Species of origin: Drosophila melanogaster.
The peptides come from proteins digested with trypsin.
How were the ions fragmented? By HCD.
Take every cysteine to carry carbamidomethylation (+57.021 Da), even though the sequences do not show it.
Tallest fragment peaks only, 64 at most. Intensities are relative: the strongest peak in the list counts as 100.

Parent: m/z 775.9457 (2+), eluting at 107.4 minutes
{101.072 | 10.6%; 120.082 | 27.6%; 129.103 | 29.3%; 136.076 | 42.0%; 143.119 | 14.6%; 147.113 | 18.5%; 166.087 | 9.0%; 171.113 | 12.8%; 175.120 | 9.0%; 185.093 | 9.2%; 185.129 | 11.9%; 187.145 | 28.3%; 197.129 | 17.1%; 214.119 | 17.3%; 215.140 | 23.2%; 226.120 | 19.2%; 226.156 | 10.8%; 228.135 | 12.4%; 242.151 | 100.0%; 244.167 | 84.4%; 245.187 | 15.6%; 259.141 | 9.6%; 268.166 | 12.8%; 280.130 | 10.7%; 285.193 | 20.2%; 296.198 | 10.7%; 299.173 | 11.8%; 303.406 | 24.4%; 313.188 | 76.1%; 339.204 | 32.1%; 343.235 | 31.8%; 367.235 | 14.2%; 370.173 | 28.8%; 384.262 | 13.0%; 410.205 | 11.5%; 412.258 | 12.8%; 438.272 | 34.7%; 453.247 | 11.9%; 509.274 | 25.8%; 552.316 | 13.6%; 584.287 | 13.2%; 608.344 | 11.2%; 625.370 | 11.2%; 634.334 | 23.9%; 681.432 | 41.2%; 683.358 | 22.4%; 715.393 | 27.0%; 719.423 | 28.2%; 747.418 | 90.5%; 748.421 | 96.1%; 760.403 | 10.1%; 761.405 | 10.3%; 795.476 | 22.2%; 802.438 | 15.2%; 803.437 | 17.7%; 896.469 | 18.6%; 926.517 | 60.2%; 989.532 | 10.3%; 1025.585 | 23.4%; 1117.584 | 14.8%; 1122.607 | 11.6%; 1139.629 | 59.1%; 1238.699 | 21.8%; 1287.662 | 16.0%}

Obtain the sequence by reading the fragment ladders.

With a charge of 2+, the precursor at m/z 775.9457 amounts to 1549.877 Da as a neutral molecule.

y ions, from the C-terminus, starting at water plus a proton (19.018):
y1 147.113: +128.095 = K
y2 244.167: +97.054 = P
y3 343.235: +99.068 = V
y(n) 681.432: +338.197 = residues not identified by this step
y(n) 795.476: +114.044 = N
y(n) 926.517: +131.041 = M
y(n) 1025.585: +99.068 = V
y(n) 1139.629: +114.044 = N
y(n) 1238.699: +99.070 = V
From the last y ion to the intact peptide (MH+): 312.19 = maybe R + R

Reading the b ions from the N-terminus, with a proton (1.007) as the start:
b(n) 242.151: +241.144 = a gap that could be L/I + Q
b(n) 313.188: +71.037 = A
b(n) 412.258: +99.070 = V
b(n) 625.370: +213.112 = a gap that could be G + R, or N + V

Sequence with mass gaps: [241.144 Da]AVNVMN[338.197 Da]VPK.

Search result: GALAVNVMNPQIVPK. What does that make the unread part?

- GAL: calculated 241.143, observed 241.144
- PQI: calculated 338.195, observed 338.197
The whole peptide comes to 1549.865 Da, against 1549.877 measured.

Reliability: almost certain, 99%
Peaks accounted for: 147.113 is y1; 244.167 is y2; 343.235 is y3; 681.432 is y6; 795.476 is y7; 926.517 is y8; 1025.585 is y9; 1139.629 is y10; 1238.699 is y11; 242.151 is b3; 313.188 is b4; 412.258 is b5; 625.370 is b7; 129.103 is y1-H2O; 226.156 is y2-H2O; 1122.607 is y10-NH3; 509.274 is b6-NH3; 608.344 is b7-NH3; 101.072 is a2; 285.193 is a4; 384.262 is a5; 143.119 is int(AV-CO); 171.113 is int(AV); 185.129 is int(AL); 197.129 is int(VP); 214.119 is int(VN); 226.120 is int(PQ); 339.204 is int(PQI); 438.272 is int(PQIV); 453.247 is int(NPQI)